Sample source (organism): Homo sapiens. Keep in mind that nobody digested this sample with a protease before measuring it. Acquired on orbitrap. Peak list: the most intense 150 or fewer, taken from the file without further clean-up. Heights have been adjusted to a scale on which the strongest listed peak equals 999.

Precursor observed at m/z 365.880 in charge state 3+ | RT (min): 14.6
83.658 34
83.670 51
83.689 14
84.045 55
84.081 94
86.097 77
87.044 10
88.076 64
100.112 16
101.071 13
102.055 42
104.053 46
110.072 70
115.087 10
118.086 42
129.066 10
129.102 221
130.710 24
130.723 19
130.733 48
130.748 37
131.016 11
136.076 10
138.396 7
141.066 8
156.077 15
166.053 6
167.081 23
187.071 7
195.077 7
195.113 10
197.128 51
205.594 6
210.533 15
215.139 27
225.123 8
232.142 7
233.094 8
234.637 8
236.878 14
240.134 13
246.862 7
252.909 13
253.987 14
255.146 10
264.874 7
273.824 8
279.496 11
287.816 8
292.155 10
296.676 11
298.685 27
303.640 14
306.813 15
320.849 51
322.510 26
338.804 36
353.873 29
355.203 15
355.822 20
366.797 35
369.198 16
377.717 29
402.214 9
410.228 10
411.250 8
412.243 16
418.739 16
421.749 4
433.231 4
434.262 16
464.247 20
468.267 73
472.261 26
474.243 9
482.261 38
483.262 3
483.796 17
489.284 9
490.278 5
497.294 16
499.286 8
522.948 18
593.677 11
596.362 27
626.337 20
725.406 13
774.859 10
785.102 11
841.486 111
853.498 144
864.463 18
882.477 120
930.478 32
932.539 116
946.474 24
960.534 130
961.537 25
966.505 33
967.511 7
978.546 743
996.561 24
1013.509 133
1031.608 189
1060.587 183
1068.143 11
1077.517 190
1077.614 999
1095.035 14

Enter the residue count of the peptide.
It has 9 residues.

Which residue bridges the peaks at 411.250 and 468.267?
The difference is 57.017, which corresponds to glycine (G), residue mass 57.021.

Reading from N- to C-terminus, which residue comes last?
Valine (V).

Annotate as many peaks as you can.
118.086  y1
255.146  y2
411.250  y3
468.267  y4
234.637  y4^2
596.362  y5
298.685  y5^2
725.406  y6
853.498  y7
483.796  y8^2
841.486  b7
978.546  b8
418.739  y7-NH3^2
225.123  b2-H2O
482.261  b4-H2O
412.243  b7-H2O^2
960.534  b8-H2O
102.055  a1
215.139  a2
84.045  immonium E-H2O
84.081  immonium K-NH3
86.097  immonium L/I
110.072  immonium H
483.262  b4-H2O M+1
961.537  b8-H2O M+1

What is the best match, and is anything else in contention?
{"ELKEKGRHV": "99%"}

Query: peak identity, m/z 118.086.
m/z 118.086 is y1: the last residue (V), charge 1+.